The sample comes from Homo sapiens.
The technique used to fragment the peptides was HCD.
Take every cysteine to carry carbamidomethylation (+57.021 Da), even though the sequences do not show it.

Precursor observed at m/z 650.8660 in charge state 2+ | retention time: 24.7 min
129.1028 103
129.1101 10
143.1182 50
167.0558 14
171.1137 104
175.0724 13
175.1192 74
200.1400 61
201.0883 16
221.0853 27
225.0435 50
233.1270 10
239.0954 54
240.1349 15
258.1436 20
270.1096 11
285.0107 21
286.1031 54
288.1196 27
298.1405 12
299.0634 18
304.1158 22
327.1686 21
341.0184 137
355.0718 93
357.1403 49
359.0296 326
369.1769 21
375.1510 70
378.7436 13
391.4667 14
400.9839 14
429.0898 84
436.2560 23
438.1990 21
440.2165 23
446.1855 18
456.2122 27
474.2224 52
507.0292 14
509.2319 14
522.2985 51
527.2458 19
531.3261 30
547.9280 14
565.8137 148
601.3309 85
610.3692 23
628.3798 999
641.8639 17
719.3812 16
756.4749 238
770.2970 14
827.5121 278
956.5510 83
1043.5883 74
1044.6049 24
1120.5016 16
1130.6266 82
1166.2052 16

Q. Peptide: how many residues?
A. It contains 13 residues.

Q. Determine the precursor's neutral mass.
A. The calculation (m/z − 1.00728) × 2 returns 1299.717 Da.

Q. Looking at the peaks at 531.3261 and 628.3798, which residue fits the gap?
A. Gap of 97.0537 observed, consistent with residue mass 97.0528 for proline (P).

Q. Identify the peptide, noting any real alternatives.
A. VASSEAKPAATIR
Match confidence: 99%

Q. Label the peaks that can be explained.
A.
y1	175.12
y5	531.33
y6	628.38
y7	756.47
y7^2	378.74
y8	827.51
y9	956.55
y10	1043.59
y10^2	522.30
y11	1130.63
y11^2	565.81
y12^2	601.33
b2	171.11
b3	258.14
b5	474.22
y6-H2O	610.37
b3-H2O	240.13
b4-H2O	327.17
b5-H2O	456.21
b6-H2O	527.25
a2	143.12
parent-H2O^2	641.86
int. SS	175.07
int. AK	200.14
int. EA	201.09
int. SEA-H2O	270.11
int. SSE-H2O	286.10
int. SEA	288.12
int. SSE	304.12
int. ASSE	375.15

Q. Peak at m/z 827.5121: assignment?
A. m/z 827.5121 is y8: the last 8 residues (AKPAATIR), charge 1+.

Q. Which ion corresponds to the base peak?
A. The ion y6 gives the peak at m/z 628.3798; it corresponds to the last 6 residues (PAATIR), charge 1+.